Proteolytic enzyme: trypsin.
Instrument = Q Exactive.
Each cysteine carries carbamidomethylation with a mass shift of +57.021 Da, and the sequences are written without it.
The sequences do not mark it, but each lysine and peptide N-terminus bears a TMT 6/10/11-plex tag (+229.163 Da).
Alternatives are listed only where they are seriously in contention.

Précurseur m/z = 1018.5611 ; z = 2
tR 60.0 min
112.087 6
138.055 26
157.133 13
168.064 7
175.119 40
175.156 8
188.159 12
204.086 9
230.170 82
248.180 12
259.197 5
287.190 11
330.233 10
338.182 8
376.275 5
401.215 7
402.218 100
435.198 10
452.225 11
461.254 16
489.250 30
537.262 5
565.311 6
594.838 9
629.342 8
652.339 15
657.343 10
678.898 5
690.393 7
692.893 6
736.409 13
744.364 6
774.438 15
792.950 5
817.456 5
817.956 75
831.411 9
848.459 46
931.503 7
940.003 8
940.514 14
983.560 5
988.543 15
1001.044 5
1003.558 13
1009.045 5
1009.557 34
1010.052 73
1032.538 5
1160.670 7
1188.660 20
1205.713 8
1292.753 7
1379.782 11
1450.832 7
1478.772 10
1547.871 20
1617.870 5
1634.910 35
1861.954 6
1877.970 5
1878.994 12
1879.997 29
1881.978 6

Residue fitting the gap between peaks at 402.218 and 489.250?
The peaks are 87.032 apart, matching serine (S) with residue mass 87.032.

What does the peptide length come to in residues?
Peptide length = 15 residues.

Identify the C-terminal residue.
Arginine, i.e. R.

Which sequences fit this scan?
GDSPASSKPVSINYR
Probability correct: 0.99

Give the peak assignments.
* 112.09 = immonium R-NH3
* 175.12 = y1
* 230.17 = whole tag
* 259.20 = a1
* 287.19 = b1
* 338.18 = y2
* 402.22 = b2
* 435.20 = y3-NH3
* 452.23 = y3
* 461.25 = a3
* 489.25 = b3
* 565.31 = y4
* 594.84 = b8++
* 629.34 = a5
* 652.34 = y5
* 657.34 = b5
* 690.39 = y10++
* 692.89 = b10++
* 736.41 = b11++
* 744.36 = b6
* 774.44 = y12++
* 792.95 = b12++
* 817.96 = y13++
* 831.41 = b7
* 848.46 = y7
* 931.50 = b14++
* 1009.56 = prec-H2O++
* 1010.05 = prec-NH3++
* 1160.67 = a8
* 1188.66 = b8
* 1205.71 = y8
* 1292.75 = y9
* 1379.78 = y10
* 1450.83 = y11
* 1547.87 = y12
* 1617.87 = y13-NH3
* 1634.91 = y13

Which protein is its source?
Fibronectin (FN1, P07589), residues 1617 to 1631.

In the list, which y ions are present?
y1, y2, y3, y4, y5, y7, y8, y9, y10, y11, y12 and y13.